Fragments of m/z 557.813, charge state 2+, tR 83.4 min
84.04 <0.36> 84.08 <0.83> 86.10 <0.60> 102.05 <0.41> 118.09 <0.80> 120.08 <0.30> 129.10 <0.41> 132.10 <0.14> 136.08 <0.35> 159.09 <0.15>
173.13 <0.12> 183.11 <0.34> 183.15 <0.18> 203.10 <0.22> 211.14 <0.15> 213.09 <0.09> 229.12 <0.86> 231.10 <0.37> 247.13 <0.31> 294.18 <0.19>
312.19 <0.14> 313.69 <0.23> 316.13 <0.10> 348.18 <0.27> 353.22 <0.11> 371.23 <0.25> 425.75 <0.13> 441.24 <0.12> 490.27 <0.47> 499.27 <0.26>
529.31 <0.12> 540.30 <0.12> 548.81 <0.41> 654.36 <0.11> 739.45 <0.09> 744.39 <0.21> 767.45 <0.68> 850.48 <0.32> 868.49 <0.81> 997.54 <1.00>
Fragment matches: 118.09 -> y1 +V, 247.13 -> y2 +E, 348.18 -> y3 +T, 744.39 -> y6 +WPL, 371.23 -> b3 +KLE, 654.36 -> b5 +WP, 767.45 -> b6 +L, 868.49 -> b7 +T, 997.54 -> b8 +E, 499.27 -> b8++, 229.12 -> y2-H2O, 540.30 -> y5-H2O, 353.22 -> b3-H2O, 850.48 -> b7-H2O, 425.75 -> b7-H2O++, 490.27 -> b8-H2O++, 739.45 -> a6, 548.81 -> parent-H2O++, 183.15 -> int PL-CO, 203.10 -> int TE-CO, 211.14 -> int PL, 213.09 -> int TE-H2O, 231.10 -> int TE, 294.18 -> int PLT-H2O, 312.19 -> int PLT, 316.13 -> int EW, 441.24 -> int PLTE, 84.04 -> imm E-H2O, 84.08 -> imm K-NH3, 86.10 -> imm L/I, 102.05 -> imm E, 159.09 -> imm W
Interpretation: KLEWPLTEV, almost certain
Theoretical neutral mass: 1113.6070 Da
Explained intensity: 85%
Cleavages seen: 5 of 8
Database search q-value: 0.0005
Species: Homo sapiens
Order not shown by the fragments: K1-E3, W4-P5

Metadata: The sample material stems from Homo sapiens. Sample conditions: run type: fraction series; strain: SK-N-MC expressing HLA-A*02:01; material: cells; health: Ewing sarcoma; treatment: interferon gamma; dose: 100 IU/mL; time: 24 h; extract: HLA class I peptides (bb7.2 immunoprecipitation); fraction: 3. Digestion enzyme: none used. Setup: Orbitrap Fusion, HCD.